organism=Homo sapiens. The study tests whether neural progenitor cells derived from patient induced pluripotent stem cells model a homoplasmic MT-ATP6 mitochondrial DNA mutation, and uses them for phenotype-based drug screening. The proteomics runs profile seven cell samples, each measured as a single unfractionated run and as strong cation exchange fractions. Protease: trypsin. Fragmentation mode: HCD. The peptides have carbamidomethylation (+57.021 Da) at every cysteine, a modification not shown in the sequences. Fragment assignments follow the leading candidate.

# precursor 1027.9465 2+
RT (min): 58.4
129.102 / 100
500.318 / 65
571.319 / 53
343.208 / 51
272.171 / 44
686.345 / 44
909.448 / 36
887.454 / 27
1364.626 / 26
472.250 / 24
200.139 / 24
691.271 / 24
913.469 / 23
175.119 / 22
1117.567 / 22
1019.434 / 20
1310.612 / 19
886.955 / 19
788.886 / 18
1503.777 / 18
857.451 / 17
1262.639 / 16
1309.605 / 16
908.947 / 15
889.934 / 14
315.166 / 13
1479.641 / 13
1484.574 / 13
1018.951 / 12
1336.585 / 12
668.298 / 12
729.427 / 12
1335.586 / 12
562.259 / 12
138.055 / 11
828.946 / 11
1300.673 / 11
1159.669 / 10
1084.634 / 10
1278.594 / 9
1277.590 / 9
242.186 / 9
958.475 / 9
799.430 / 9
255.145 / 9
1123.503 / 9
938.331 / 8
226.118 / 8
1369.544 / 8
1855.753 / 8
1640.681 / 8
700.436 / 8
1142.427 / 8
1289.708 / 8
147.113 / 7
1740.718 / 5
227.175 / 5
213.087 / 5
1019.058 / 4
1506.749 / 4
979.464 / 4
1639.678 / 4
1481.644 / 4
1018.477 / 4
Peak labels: 175.12 y1 | 200.14 b2 | 255.15 y2-NH3 | 272.17 y2 | 315.17 b3 | 343.21 y3 | 472.25 y4 | 571.32 y5 | 686.35 y6 | 691.27 b6 | 799.43 y7 | 913.47 y8 | 938.33 b8 | 1018.95 precursor-H2O^2 | 1019.43 precursor-NH3^2 | 1117.57 y10 | 1142.43 b10 | 1277.59 y11 | 1278.59 y11 13C | 1364.63 y12 | 1369.54 b12 | 1479.64 y13 | 1484.57 b13 | 1639.68 y14 | 1640.68 y14 13C | 1740.72 y15 | 1855.75 y16
Sequence: AKDTCDSCGFNIDVEAPR [0.99]
Modifications: only the fixed ones | Molecular formula: C83H131N25O32S2 | Error: -2.4 ppm | Share of listed intensity explained: 47% | Organism: Homo sapiens